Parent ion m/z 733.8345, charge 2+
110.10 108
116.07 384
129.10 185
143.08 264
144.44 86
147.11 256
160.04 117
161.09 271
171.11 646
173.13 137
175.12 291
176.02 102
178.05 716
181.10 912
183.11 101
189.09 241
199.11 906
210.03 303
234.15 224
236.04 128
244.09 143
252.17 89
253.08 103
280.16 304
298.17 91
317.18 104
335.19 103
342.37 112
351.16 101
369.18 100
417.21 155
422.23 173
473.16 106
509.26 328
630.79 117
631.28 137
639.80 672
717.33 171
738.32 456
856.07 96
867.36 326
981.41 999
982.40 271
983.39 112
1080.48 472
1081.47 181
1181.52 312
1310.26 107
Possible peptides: {"STPTVNENDSSTSK": 0.99}
Modifications: none | Formula: C57H95N17O28 | Monoisotopic mass: 1465.6532 Da | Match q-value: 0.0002 | Protein: Pericentriolar material 1 protein (Pcm1, Q9R0L6) | Residues: 792-805 | Neutral mass: 1465.654 Da | Termini: one end was not made by the enzyme | Order not shown by the fragments: S1-T2, N6-E7, N8-D9
Fragment annotation: 129.10 [y1-H2O] | 147.11 [y1] | 161.09 [a2] | 171.11 [internal TP-CO] | 181.10 [internal TP-H2O] | 189.09 [b2] | 199.11 [internal TP] | 234.15 [y2] | 244.09 [internal NE] | 280.16 [internal PTV-H2O] | 298.17 [internal PTV] | 317.18 [y3-H2O] | 335.19 [y3] | 369.18 [b4-H2O] | 422.23 [y4] | 509.26 [y5] | 630.79 [y12-H2O^2] | 631.28 [y12-NH3^2] | 639.80 [y12^2] | 738.32 [y7] | 981.41 [y9] | 1080.48 [y10] | 1181.52 [y11]

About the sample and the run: The sample is from Mus musculus. The sample: strain: C57BL/6J; material: testis; time: 8 weeks of age; extract: calmodulin immunoprecipitation eluate. Proteins were digested with trypsin. The mass spectrometer was Q Exactive HF. Fragment peaks have been charge-reduced to 1+ wherever their charge could be determined.